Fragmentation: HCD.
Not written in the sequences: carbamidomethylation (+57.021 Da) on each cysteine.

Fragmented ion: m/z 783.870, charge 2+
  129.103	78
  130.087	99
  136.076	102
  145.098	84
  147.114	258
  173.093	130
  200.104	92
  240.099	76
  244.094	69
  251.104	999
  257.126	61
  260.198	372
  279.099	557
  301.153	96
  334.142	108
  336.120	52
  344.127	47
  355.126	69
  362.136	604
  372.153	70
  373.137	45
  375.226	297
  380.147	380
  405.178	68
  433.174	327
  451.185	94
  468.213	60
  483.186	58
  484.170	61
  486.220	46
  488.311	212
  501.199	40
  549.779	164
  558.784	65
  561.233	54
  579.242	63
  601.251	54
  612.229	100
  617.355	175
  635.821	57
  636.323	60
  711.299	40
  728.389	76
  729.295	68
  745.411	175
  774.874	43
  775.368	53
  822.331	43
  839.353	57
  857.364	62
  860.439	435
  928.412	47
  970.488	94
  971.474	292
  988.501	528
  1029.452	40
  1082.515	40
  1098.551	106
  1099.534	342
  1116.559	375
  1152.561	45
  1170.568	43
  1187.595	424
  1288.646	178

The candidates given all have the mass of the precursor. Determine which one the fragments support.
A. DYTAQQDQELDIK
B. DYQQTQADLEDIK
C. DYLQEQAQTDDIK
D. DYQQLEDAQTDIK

Answer: A (DYTAQQDQELDIK). Ion matches (b and y): 17 for A, 6 for B, 5 for C and 5 for D.

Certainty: 99%
Peak identities:
129.103 y1-H2O
130.087 y1-NH3
136.076 imm Y
145.098 int TA-CO
147.114 y1
173.093 int TA
200.104 int AQ
244.094 int QD
251.104 a2
257.126 int QQ
260.198 y2
279.099 b2
301.153 int TAQ
355.126 int DQE-H2O
362.136 b3-H2O
372.153 int QQD
373.137 int DQE
375.226 y3
380.147 b3
433.174 b4-H2O
451.185 b4
486.220 int DQEL
488.311 y4
501.199 int QDQE
549.779 y9-H2O++
558.784 y9++
561.233 b5-H2O
579.242 b5
617.355 y5
635.821 y11-H2O++
636.323 y11-H2O++ iso1
728.389 y6-NH3
745.411 y6
774.874 precursor-H2O++
822.331 b7
860.439 y7
970.488 y8-H2O
971.474 y8-NH3
988.501 y8
1098.551 y9-H2O
1099.534 y9-NH3
1116.559 y9
1170.568 y10-NH3
1187.595 y10
1288.646 y11